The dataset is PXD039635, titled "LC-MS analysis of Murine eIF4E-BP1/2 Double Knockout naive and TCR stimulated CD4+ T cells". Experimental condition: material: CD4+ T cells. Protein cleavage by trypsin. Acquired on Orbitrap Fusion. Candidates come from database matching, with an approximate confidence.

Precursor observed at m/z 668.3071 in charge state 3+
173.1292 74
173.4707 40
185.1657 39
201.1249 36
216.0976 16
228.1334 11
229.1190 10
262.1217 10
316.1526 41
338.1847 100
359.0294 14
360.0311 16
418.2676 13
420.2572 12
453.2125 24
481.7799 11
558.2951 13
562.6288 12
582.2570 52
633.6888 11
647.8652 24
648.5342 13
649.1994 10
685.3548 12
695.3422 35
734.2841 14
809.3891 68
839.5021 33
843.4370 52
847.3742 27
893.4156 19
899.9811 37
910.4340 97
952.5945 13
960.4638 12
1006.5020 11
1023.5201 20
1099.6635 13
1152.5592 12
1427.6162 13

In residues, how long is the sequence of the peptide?
16 residues.

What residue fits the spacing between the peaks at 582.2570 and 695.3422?
The residue mass of leucine or isoleucine (L/I) is 113.0841, which matches the gap of 113.0852.

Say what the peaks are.
y2 338.18
y3 453.21
y4 582.26
y5 695.34
y6 809.39
y7 910.43
y8 1023.52
y9 1152.56
y11 1427.62
b2 201.12
b3 316.15
y7-NH3 893.42
b5-H2O 558.30
a2 173.13
int. TN 216.10
int. LD 229.12
int. FN 262.12

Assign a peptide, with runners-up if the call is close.
#1 SLDLFNC(+58.01)EITNLEDYR, probability 0.99

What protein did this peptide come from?
Acidic leucine-rich nuclear phosphoprotein 32 family member E (Anp32e, P97822), residues 117 to 132.

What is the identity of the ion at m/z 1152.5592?
The signal at m/z 1152.5592 corresponds to y9, namely the last 9 residues (EITNLEDYR), charge 1+.